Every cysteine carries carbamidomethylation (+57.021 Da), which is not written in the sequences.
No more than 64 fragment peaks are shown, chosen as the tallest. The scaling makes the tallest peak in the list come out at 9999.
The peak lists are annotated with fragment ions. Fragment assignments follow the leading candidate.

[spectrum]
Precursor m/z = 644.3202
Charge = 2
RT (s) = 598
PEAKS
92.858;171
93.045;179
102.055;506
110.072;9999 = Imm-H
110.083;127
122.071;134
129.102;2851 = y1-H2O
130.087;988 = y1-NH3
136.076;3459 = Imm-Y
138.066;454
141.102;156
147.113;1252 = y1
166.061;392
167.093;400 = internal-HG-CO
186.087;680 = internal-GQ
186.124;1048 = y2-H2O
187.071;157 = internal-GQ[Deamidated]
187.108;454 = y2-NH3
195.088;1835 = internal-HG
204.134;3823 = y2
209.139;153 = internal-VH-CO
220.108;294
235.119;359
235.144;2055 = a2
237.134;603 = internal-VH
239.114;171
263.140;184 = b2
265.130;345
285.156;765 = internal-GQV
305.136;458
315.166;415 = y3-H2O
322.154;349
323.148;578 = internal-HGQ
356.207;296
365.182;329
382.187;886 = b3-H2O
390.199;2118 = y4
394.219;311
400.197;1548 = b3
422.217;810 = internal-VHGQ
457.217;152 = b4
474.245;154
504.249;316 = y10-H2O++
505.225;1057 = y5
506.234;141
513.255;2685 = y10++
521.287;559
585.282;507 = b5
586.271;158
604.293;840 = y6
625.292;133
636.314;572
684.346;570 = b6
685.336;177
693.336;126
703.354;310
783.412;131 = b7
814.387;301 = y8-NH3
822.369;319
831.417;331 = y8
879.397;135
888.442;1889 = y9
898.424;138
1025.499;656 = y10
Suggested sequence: YVHGQVVDGQ[Deamidated]GK
Match confidence: confident, 98%
Modifications: deamidation on Q10 | Calculated mass: 1286.6255 Da | Explained intensity: 85% | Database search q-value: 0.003 | Protein match: Elongation factor Ts (tsf, A0A9W6LSS5) | Precursor neutral mass: 1286.626 Da | Order not fixed by the main ion series: Y1-V2, G9-Q10

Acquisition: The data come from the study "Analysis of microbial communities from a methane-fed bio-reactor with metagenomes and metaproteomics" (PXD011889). Sample details: organism: bioreactor microbial community (Methylocystis, Pseudoxanthomonas, Meiothermus); treatment: methane with selenate as electron acceptor. Digestion was done with trypsin. Fragment spectra were generated by HCD and measured on Q Exactive Plus.